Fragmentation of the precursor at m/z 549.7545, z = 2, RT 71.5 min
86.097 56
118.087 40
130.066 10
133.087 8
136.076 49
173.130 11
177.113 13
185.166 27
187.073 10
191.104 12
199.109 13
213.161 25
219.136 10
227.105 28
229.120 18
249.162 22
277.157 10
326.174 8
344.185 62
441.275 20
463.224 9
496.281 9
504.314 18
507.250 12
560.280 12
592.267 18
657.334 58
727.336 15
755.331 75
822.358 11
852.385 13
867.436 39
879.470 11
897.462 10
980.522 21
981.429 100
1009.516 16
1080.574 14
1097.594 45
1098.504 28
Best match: YLGEEYPEV - very high, 99%
Mods: none | Formula: C51H71N9O18 | Mass error: +2.5 ppm | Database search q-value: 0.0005 | Protein match: Splicing factor 3B subunit 1 (SF3B1, O75533) | Protein's organism: Homo sapiens | Precursor neutral mass: 1097.494 Da | Order not shown by the fragments: Y1-L2, G3-E4
Interpreted peaks: b8 = 981.429, b6 = 755.331, y3 = 344.185, imm(L/I) = 86.097, imm(Y) = 136.076, y1 = 118.087, int(PE) = 227.105, prec = 1098.504, a2 = 249.162, b5 = 592.267, y2-H2O = 229.120, a6 = 727.336, b7 = 852.385, int(PE-CO) = 199.109, y4 = 507.250, y7 = 822.358, b2 = 277.157, int(GE) = 187.073, b4 = 463.224, y3-H2O = 326.174

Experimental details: Sample source (organism): Homo sapiens. Experimental condition: run type: fraction series; strain: SK-N-MC expressing HLA-A*02:01; material: cells; health: Ewing sarcoma; treatment: untreated; extract: HLA class I peptides (bb7.2 immunoprecipitation); fraction: 9. The peptides were measured without protease digestion. Measurements were performed with Orbitrap Fusion as the instrument.